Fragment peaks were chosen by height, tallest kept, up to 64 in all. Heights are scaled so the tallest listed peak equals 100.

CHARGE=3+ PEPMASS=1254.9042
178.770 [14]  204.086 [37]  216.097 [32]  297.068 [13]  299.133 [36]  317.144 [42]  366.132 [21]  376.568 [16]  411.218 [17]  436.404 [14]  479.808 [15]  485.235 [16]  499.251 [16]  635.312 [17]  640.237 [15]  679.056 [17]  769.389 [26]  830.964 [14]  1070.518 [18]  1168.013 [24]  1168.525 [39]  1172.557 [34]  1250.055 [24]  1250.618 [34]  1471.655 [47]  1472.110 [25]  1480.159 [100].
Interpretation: TNTLSTSVPNSYYPDETHTMASDTSSLVQSHTYK
ID confidence: 0.60
Close rivals: another sequence or form (prob. 0.40)
Precursor neutral mass: 3761.691 Da
Interpreted peaks: 216.097 [b2+]; 299.133 [b3-H2O+]; 317.144 [b3+]; 411.218 [y3+]; 499.251 [b5-H2O+]; 635.312 [y5+]; 1168.013 [y21++]; 1168.525 [y21++ iso1]; 1250.618 [y11+]; 1471.655 [y26-NH3++]; 1480.159 [y26++]

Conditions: The analysed material came from Homo sapiens. The sample: material: retinal pigment epithelium, organelle-enriched fraction; clinical group: early AMD (Minnesota Grading System stage 2). Digestion was done with trypsin. Acquisition instrument: Orbitrap Fusion Lumos.